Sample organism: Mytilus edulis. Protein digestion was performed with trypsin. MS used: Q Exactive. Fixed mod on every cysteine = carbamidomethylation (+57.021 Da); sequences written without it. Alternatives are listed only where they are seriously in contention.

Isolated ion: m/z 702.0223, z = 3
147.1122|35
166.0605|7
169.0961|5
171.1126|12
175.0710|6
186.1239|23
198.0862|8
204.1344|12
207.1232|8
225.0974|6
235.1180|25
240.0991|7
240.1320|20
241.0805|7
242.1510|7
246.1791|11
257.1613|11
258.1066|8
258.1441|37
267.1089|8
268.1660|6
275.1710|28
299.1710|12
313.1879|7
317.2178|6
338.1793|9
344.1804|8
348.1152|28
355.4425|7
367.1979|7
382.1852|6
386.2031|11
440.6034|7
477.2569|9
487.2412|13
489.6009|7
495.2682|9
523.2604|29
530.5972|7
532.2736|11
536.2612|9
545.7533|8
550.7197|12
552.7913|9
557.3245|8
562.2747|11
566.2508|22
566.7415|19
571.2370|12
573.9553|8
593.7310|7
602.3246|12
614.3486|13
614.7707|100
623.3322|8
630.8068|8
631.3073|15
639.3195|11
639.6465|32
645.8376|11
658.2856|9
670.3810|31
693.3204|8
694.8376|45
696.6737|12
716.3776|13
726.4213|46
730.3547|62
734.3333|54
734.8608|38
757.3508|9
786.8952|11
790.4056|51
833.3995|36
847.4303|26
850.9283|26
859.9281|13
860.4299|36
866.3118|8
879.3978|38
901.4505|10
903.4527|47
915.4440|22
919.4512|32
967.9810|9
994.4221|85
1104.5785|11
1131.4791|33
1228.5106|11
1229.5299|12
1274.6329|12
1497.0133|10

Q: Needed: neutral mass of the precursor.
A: (m/z − 1.00728) × 3 = 2103.045 Da.

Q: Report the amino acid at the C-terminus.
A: Lysine [K].

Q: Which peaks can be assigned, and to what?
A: 147.1122 [y1+], 275.1710 [y2+], 532.2736 [y4+], 734.8608 [y12++], 859.9281 [y14++], 903.4527 [y15++], 171.1126 [b2+], 299.1710 [b3+], 386.2031 [b4+], 523.2604 [b5+], 562.2747 [b10++], 630.8068 [b11++], 694.8376 [b12++], 730.3547 [b13++], 786.8952 [b14++], 850.9283 [b15++], 915.4440 [b16++], 257.1613 [y2-H2O+], 258.1441 [y2-NH3+], 495.2682 [a5+], 313.1879 [int(QAI)], 338.1793 [int(SHI)]

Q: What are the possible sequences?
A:
1. GLQSHISDREHQAIQEQK, probability 0.99

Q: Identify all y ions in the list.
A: y1, y2, y4, y12, y14 and y15.